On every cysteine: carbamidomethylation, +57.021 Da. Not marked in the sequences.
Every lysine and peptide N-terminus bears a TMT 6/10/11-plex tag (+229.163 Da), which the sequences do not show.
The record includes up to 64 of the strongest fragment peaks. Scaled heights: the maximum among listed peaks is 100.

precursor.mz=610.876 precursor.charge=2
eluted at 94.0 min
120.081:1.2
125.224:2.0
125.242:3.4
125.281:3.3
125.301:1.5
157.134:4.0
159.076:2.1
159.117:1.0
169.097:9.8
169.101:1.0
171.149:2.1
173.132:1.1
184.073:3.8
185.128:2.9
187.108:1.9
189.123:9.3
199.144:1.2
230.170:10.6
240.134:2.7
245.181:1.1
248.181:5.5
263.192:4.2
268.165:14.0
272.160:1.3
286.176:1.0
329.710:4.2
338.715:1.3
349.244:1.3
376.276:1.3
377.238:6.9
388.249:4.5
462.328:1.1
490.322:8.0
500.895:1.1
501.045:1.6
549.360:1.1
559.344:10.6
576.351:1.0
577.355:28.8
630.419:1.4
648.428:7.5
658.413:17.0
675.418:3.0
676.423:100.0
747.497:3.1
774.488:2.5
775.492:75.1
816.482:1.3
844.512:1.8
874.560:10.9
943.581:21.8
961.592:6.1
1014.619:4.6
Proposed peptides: {"FLSVVVSALG": "confident"}
Calculated mass: 1219.7379 Da | Matched intensity: 87% | Cleavages seen: 8 of 9 | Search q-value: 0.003 | Measured neutral mass: 1219.737 Da | Stretches of unproven order: L9-G10
Fragment matches:
y2	189.123
y9	844.512
b1	377.238
b2	490.322
b3	577.355
b4	676.423
b5	775.492
b6	874.560
b7	961.592
b3-H2O	559.344
b4-H2O	658.413
b7-H2O	943.581
b8-H2O	1014.619
a1	349.244
a2	462.328
a3	549.360
a4	648.428
a5	747.497
int. AL-CO	157.134
int. SA	159.076
int. SV-H2O	169.097
int. VV-CO	171.149
int. AL	185.128
int. SV	187.108
int. VV	199.144
int. SVV-H2O	268.165
int. SAL	272.160
int. SVV	286.176
F immonium	120.081
cleaved tag	230.170

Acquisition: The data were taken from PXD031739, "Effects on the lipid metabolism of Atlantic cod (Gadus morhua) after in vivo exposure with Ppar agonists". Sample: Gadus morhua. Proteins were cut into peptides with trypsin. Instrument: Q Exactive, HCD.